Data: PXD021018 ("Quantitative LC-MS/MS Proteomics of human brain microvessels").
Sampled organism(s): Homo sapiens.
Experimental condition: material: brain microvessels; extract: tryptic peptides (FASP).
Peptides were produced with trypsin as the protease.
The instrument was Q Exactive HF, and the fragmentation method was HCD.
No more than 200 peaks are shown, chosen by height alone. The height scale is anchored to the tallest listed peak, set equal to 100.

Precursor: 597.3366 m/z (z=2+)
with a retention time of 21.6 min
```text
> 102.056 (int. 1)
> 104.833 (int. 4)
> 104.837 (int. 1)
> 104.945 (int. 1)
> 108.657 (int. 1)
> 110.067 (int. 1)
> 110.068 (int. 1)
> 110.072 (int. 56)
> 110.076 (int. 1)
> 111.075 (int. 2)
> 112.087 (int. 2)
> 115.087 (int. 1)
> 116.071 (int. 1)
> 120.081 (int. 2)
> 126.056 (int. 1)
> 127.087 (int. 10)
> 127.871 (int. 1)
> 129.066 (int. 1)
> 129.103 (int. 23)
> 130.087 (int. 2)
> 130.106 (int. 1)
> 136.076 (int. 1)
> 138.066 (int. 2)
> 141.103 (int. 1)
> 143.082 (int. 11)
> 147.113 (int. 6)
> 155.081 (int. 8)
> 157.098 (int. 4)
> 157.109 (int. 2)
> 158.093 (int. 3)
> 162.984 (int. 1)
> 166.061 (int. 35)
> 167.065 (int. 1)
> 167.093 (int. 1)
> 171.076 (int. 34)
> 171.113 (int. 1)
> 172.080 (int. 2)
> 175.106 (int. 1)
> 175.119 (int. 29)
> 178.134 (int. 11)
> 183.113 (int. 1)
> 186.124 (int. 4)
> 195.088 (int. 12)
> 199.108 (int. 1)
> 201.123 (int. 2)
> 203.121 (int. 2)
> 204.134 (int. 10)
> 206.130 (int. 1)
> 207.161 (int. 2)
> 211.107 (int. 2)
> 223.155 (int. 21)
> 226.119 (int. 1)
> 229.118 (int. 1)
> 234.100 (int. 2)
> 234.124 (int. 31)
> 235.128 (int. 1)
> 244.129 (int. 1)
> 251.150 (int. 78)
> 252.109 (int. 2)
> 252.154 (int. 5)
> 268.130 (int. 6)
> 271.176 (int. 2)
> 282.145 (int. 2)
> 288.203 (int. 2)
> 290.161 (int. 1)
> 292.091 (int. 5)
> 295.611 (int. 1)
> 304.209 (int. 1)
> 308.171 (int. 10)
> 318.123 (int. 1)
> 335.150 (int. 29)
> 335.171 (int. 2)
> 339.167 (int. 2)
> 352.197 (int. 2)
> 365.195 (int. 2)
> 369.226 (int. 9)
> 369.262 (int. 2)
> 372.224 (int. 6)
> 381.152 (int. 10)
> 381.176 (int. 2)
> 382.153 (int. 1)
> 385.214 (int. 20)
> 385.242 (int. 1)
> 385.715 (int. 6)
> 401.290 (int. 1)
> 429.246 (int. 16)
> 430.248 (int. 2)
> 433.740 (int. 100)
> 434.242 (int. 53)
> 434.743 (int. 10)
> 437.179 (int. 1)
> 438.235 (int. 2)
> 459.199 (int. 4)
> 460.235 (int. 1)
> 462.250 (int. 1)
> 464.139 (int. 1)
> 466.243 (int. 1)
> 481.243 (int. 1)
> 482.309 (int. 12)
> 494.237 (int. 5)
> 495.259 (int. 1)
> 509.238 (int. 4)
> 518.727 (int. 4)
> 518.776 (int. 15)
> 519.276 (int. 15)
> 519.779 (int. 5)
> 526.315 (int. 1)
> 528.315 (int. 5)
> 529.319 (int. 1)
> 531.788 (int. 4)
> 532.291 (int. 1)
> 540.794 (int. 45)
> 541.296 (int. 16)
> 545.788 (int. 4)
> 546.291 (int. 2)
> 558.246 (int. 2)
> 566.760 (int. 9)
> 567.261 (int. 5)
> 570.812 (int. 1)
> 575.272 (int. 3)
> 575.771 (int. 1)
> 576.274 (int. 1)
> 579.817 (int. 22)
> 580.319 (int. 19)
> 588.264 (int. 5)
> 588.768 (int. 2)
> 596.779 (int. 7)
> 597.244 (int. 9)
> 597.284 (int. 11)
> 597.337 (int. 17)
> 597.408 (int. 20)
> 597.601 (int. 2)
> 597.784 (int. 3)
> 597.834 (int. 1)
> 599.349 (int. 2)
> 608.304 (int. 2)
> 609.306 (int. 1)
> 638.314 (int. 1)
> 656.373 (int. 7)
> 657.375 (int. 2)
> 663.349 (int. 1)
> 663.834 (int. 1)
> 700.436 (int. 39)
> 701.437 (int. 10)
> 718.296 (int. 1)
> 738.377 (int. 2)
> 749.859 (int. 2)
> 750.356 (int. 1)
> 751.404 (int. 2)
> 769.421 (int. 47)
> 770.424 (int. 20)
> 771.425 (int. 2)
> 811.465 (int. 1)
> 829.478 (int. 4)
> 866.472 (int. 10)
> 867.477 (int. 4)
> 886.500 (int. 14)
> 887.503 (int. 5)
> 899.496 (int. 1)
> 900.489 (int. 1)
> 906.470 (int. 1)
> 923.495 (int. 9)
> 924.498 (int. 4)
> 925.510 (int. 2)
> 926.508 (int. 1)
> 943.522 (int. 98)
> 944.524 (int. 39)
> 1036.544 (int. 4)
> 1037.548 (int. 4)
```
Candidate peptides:
1. LHGGEPTTIIR | 99%
Elemental formula: C52H88N16O16 | Calculated mass: 1192.6564 Da | Precursor mass error: +1.9 ppm | Intensity explained: 38% | Bonds covered: 8 of 10 | Organism: Homo sapiens | Termini: one end was not made by the enzyme | Order not shown by the fragments: P6-T8
Fragment ions:
m/z 102.056: immonium E
m/z 110.072: immonium H
m/z 111.075: immonium H isotope
m/z 112.087: immonium R-NH3
m/z 157.109: y(1)-H2O
m/z 158.093: y(1)-NH3
m/z 175.119: y(1)
m/z 223.155: a(2)
m/z 251.150: b(2)
m/z 252.109: HGG internal
m/z 252.154: b(2) isotope
m/z 271.176: y(2)-NH3
m/z 288.203: y(2)
m/z 290.161: b(3)-H2O
m/z 308.171: b(3)
m/z 365.195: b(4)
m/z 381.152: HGGE internal
m/z 382.153: HGGE internal isotope
m/z 401.290: y(3)
m/z 466.243: a(5)
m/z 494.237: b(5)
m/z 531.788: y(10)-H2O^2+
m/z 532.291: y(10)-H2O^2+ isotope
m/z 540.794: y(10)^2+
m/z 541.296: y(10)^2+ isotope
m/z 597.337: prec^2+
m/z 700.436: y(6)
m/z 701.437: y(6) isotope
m/z 811.465: y(7)-H2O
m/z 829.478: y(7)
m/z 886.500: y(8)
m/z 887.503: y(8) isotope
m/z 906.470: b(9)
m/z 943.522: y(9)
m/z 944.524: y(9) isotope